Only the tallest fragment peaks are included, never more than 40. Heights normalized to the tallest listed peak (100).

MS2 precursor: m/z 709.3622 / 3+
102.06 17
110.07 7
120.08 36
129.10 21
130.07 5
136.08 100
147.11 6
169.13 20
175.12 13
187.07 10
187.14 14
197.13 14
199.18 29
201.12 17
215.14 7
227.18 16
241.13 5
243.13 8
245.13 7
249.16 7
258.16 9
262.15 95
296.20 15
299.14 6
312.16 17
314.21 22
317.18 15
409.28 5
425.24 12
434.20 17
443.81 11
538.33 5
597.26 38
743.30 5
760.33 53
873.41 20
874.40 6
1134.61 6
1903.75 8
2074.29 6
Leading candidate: LISLLEPVDSGEIYYGDSR [0.90]
Modifications: none; Theoretical neutral mass: 2125.0579 Da; Bond coverage: 8 of 18; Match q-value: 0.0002; Protein match: ABC transporter domain-containing protein (HMPREF9195_00534, A0AA87NTI2); Neutral mass: 2125.065 Da; Order taken from the database: L4-E12, G16-D17
Peak identities: {"102.06": "E immonium", "136.08": "Y immonium", "169.13": "PV-CO internal", "175.12": "y1", "187.07": "GE internal", "197.13": "PV internal", "199.18": "a2", "201.12": "IS internal", "215.14": "LE-CO internal", "227.18": "b2", "243.13": "LE internal", "245.13": "y2-NH3", "262.15": "y2", "296.20": "b3-H2O", "299.14": "y5^2", "312.16": "PVD internal", "314.21": "b3", "409.28": "b4-H2O", "434.20": "y4", "597.26": "y5", "743.30": "y6-NH3", "760.33": "y6", "873.41": "y7"}

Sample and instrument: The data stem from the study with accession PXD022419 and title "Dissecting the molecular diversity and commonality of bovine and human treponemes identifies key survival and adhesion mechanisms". Experimental condition: material: cell pellet. The digesting enzyme was trypsin. Recorded on Q Exactive.